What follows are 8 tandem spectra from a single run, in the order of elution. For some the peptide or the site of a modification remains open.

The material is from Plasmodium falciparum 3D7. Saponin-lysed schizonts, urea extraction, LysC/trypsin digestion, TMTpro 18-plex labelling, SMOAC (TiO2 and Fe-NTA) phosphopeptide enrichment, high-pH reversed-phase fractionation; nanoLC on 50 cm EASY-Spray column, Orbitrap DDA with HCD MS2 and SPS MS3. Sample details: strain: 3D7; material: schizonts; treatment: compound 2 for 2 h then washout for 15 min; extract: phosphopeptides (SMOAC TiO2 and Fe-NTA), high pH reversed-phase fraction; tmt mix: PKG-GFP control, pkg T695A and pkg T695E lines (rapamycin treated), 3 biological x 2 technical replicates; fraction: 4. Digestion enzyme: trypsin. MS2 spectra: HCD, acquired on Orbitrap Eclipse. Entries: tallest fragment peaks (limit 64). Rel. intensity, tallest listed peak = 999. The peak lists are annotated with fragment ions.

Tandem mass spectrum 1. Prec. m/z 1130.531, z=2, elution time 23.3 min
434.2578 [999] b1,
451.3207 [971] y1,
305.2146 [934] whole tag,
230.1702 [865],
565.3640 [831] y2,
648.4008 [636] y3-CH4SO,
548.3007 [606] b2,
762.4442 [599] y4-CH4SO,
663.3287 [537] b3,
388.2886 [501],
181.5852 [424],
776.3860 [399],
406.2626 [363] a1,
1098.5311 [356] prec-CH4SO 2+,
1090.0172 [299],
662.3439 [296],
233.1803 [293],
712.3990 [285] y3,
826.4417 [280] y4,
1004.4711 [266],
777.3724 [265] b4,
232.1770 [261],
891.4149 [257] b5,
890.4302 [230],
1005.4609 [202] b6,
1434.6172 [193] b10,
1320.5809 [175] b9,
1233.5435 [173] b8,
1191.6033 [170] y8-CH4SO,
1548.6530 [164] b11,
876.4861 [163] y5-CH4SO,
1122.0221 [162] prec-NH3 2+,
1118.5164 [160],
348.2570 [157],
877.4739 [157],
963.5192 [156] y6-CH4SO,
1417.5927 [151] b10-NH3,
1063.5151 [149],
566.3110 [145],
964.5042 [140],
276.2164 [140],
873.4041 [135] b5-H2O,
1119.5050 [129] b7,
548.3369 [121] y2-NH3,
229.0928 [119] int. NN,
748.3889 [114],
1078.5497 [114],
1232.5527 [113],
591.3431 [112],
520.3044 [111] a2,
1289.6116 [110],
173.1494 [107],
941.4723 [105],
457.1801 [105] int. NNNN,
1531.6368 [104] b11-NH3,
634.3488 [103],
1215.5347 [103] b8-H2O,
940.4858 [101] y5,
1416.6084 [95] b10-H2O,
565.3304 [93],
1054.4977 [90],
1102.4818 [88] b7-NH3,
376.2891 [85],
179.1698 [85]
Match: (+304.21)-ENN(+0.98)NNNNNSNNM(+15.99)NK(+304.21) (0.30) / (+304.21)-ENNNN(+0.98)NNNSNNM(+15.99)NK(+304.21) (0.15) / (+304.21)-ENNNNNN(+0.98)NSNNM(+15.99)NK(+304.21) (0.15) / (+304.21)-ENNNNNNN(+0.98)SNNM(+15.99)NK(+304.21) (0.15)
The doubt is over which residue is modified.

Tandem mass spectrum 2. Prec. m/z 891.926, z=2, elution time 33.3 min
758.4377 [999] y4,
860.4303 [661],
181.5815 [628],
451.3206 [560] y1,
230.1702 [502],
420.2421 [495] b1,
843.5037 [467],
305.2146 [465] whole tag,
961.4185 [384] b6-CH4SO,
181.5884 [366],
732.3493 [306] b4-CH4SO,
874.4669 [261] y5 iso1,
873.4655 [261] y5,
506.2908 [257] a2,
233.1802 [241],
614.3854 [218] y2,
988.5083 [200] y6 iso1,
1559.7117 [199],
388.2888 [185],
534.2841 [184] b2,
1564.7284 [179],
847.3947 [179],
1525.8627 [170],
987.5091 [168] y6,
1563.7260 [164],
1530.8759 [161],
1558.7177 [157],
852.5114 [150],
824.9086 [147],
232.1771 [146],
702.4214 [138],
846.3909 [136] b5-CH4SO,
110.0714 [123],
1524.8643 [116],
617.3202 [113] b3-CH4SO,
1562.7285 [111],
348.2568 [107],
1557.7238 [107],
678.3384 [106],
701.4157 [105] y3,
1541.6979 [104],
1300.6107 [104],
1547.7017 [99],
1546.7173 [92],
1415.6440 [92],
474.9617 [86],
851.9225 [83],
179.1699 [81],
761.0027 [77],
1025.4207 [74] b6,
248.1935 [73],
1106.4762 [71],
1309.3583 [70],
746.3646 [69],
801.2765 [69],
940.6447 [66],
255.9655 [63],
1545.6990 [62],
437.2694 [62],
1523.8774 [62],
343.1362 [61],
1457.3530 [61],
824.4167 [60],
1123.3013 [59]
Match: (+304.21)-DNM(+15.99)DNN(+0.98)GSYK(+304.21) (0.99)
Mods: a TMTpro tag on the N-terminus, oxidation on M3, deamidation on N6 and a TMTpro tag on K10
Formula: C61[13C]14H117N15[15N]4O28S
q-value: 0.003
Protein match: Nucleosome assembly protein (PF3D7_0919000, Q8I2W3)

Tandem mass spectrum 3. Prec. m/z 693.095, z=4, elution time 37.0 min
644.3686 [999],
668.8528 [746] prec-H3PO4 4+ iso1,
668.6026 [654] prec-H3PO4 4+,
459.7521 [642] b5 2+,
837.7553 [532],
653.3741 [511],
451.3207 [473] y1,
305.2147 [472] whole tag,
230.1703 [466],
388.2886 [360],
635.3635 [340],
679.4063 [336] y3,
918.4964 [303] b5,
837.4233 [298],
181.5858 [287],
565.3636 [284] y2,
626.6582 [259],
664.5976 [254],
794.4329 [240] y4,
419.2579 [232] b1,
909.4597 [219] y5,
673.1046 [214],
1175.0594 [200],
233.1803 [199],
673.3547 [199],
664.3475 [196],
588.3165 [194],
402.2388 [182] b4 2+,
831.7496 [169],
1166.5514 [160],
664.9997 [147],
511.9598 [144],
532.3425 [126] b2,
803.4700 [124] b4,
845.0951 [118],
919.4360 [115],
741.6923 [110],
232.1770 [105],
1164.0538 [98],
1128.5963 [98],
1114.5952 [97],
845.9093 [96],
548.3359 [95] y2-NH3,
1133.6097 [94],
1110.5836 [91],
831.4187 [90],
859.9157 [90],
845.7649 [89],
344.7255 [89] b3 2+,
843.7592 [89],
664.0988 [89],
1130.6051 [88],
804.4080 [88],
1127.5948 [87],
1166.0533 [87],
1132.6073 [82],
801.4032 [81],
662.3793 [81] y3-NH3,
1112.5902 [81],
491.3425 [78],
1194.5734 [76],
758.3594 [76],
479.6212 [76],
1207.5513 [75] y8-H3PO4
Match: (+304.21)-NIRDN(+0.98)NK(+304.21)S(+79.97)NDDDNNK(+304.21) (0.90)
Mods: a TMTpro tag on the N-terminus, deamidation on N5, a TMTpro tag on K7, phosphorylation on S8 and a TMTpro tag on K15
Formula: C91[13C]21H185N28[15N]6O44P
Protein match: Mannose-6-phosphate isomerase, putative (PF3D7_0801800, Q8IAL6)

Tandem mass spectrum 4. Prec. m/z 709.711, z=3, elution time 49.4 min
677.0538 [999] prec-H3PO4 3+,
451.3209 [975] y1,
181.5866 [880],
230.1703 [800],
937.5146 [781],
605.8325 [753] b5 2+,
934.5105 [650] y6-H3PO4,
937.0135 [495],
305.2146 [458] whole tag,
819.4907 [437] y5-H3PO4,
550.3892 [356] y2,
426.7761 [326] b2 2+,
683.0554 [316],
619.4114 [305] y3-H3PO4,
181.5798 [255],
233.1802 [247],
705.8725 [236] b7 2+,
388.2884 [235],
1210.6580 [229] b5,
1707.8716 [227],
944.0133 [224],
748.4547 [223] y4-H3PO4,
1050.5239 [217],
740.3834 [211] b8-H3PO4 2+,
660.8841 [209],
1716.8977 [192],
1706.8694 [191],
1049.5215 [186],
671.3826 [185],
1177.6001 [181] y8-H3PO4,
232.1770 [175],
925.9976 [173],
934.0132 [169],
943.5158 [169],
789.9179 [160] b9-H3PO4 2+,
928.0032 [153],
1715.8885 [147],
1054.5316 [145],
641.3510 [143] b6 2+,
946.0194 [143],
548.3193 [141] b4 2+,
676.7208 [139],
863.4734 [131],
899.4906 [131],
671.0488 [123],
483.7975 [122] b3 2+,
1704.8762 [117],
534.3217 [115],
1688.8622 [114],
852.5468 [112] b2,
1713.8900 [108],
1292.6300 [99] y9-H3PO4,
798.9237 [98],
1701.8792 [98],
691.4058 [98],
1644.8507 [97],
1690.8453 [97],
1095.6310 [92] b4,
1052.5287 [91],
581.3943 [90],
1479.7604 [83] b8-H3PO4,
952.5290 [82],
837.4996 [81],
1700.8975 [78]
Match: (+304.21)-K(+304.21)DNEDAES(+79.97)VK(+304.21) (0.99)
Mods: a TMTpro tag on the N-terminus, a TMTpro tag on K1, phosphorylation on S8 and a TMTpro tag on K10
Formula: C69[13C]21H151N16[15N]6O33P

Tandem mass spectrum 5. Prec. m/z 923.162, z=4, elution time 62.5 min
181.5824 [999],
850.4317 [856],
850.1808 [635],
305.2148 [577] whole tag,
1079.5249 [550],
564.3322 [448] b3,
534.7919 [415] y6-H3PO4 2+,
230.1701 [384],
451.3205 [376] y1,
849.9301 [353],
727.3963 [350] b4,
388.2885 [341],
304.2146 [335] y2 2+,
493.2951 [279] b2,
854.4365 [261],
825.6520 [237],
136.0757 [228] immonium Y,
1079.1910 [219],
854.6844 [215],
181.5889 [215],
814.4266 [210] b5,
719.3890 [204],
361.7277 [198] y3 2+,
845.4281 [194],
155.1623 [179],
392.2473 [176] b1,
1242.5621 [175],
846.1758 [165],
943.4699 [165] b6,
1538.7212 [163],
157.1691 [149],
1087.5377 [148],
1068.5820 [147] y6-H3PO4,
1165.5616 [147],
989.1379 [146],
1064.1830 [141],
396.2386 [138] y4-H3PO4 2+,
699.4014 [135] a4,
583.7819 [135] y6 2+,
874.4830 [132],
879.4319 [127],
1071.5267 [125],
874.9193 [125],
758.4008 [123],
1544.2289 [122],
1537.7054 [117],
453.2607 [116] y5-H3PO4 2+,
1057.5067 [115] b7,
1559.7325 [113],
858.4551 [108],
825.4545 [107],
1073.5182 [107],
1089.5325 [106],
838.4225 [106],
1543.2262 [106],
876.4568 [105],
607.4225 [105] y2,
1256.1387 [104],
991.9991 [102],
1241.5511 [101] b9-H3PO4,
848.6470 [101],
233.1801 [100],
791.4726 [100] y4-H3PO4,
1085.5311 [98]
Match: (+304.21)-STAYSENS(+79.97)DIS(+79.97)NNK(+304.21)EDYNS(+79.97)DRK(+304.21) (0.99)
Mods: a TMTpro tag on the N-terminus, phosphorylation on S8, phosphorylation on S11, a TMTpro tag on K14, phosphorylation on S19 and a TMTpro tag on K22
Formula: C126[13C]21H235N34[15N]6O63P3
Protein match: Dynamin N-terminal domain-containing protein (PF3D7_0821000, Q8IB44)

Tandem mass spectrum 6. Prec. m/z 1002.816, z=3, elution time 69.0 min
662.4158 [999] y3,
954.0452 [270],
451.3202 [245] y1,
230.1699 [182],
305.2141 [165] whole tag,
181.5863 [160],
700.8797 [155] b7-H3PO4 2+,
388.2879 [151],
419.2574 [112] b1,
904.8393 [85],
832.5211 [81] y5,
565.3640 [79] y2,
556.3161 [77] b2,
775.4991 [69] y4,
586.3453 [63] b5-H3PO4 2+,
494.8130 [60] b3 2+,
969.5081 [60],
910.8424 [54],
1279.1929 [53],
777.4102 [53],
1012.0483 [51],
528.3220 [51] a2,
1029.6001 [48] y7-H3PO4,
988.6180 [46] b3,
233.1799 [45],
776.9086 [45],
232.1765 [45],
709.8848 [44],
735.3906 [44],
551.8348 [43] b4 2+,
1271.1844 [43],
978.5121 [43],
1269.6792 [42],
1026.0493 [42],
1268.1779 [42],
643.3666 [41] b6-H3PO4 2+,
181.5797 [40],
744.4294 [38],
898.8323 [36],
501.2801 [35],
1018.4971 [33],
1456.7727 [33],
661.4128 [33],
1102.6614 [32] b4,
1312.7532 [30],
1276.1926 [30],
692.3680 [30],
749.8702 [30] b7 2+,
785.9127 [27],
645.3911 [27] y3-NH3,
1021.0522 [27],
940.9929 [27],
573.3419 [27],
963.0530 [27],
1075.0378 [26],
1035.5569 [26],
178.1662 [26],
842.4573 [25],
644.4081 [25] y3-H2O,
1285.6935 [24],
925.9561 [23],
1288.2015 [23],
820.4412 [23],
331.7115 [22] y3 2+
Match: (+304.21)-NHK(+304.21)NS(+79.97)NDS(+79.97)TLS(+79.97)QGLPNK(+304.21) (0.65) / (+304.21)-NHK(+304.21)NS(+79.97)NDST(+79.97)LS(+79.97)QGLPNK(+304.21) (0.30) / (+304.21)-NHK(+304.21)NS(+79.97)NDS(+79.97)T(+79.97)LSQGLPNK(+304.21) (0.05)
The doubt is over which residue is modified.
Protein match: 1-phosphatidylinositol 4-kinase (PF3D7_0509800, Q8I406)

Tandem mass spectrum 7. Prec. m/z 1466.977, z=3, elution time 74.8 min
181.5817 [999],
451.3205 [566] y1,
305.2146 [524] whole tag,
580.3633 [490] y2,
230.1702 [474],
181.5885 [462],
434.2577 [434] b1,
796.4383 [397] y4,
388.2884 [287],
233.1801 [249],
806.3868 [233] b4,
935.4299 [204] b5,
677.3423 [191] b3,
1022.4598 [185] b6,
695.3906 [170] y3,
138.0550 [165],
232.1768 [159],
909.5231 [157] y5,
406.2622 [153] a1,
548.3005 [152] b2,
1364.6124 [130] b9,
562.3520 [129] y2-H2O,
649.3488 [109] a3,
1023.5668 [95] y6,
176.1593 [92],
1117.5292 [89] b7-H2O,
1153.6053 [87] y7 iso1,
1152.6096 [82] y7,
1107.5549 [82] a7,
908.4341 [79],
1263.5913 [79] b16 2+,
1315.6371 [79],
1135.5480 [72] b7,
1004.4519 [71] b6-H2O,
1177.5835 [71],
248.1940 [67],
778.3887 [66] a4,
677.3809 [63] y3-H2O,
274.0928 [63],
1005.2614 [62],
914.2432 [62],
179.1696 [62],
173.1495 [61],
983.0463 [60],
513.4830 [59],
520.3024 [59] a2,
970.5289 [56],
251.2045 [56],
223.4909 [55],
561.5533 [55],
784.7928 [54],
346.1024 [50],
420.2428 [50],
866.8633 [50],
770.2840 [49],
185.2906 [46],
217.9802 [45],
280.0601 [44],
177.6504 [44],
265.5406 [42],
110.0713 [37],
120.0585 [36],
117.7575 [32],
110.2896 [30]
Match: (+304.21)-ENEEESLNDQNENK(+304.21)DEET(+79.97)S(+79.97)QDENITDEK(+304.21) as its M+1 isotope (0.95)
Mods: a TMTpro tag on the N-terminus, a TMTpro tag on K14, phosphorylation on T18, phosphorylation on S19 and a TMTpro tag on K28
Formula: C153[13C]21H278N40[15N]6O81P2
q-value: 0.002
Protein match: RNA lariat debranching enzyme, putative (PF3D7_1340600, A0A5K1K8J0)

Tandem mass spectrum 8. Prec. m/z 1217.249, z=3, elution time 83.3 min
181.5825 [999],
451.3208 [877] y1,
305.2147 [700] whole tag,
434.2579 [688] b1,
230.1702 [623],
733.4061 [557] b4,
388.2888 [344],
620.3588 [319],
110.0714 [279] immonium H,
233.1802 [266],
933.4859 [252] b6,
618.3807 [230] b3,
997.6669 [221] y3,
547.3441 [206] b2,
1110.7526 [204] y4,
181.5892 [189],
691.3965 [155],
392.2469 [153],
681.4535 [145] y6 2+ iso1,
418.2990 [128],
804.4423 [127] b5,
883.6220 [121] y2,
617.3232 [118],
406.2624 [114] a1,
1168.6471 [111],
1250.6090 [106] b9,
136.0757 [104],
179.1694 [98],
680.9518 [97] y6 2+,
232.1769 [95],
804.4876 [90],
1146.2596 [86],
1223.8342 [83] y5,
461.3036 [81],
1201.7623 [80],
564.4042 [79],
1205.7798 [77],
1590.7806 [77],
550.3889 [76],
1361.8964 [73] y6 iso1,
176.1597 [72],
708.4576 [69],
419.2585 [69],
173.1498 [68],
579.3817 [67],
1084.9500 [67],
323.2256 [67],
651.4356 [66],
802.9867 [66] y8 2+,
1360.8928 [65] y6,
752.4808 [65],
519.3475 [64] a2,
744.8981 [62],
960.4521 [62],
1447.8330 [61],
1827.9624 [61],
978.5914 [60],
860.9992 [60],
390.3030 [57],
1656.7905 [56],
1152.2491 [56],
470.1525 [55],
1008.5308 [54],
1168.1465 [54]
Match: (+304.21)-ELADAETTDTS(+79.97)DS(+79.97)EDEDHIINK(+304.21)K(+304.21) as its M+1 isotope (0.45) / (+304.21)-ELADAETTDT(+79.97)SDS(+79.97)EDEDHIINK(+304.21)K(+304.21) as its M+1 isotope (0.25) / (+304.21)-ELADAETTDT(+79.97)S(+79.97)DSEDEDHIINK(+304.21)K(+304.21) as its M+1 isotope (0.10)
The doubt is over which residue is modified.